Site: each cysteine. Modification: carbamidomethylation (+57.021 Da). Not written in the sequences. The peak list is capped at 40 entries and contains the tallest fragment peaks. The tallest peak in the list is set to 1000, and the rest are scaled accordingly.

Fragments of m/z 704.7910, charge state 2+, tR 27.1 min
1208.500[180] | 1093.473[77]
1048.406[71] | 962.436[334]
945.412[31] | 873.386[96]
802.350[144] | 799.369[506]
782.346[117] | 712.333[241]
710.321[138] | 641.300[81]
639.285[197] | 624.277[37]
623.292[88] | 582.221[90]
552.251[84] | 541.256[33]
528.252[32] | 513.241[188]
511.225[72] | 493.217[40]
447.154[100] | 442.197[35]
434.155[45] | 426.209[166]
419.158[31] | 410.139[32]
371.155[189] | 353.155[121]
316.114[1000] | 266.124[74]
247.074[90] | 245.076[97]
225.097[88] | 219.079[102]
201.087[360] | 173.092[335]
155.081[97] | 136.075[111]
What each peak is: 426.209 -> y4 | 513.241 -> y5 | 641.300 -> y6 | 712.333 -> y7 | 799.369 -> y8 | 962.436 -> y9 | 1093.473 -> y10 | 1208.500 -> y11 | 201.087 -> b2 | 316.114 -> b3 | 447.154 -> b4 | 623.292 -> y6-H2O | 624.277 -> y6-NH3 | 782.346 -> y8-NH3 | 945.412 -> y9-NH3 | 173.092 -> a2 | 419.158 -> a4 | 219.079 -> int. DM-CO | 225.097 -> int. SH | 245.076 -> int. ED | 247.074 -> int. DM | 266.124 -> int. HQ | 353.155 -> int. QSH | 410.139 -> int. DMY | 136.075 -> Imm-Y
Candidate: AEDMYSAQSHQAA
ID confidence: near certain
Calculated monoisotopic mass: 1407.5725 Da; Error: -3.6 ppm; Explained intensity: 77%; Protein: G-protein coupled receptor family C group 5 member C (GPRC5C, Q9NQ84); Protein positions: 410-422; Protein's organism: Homo sapiens; Neutral mass: 1407.567 Da

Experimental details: The sample originates from Homo sapiens. Fragmentation was carried out by HCD.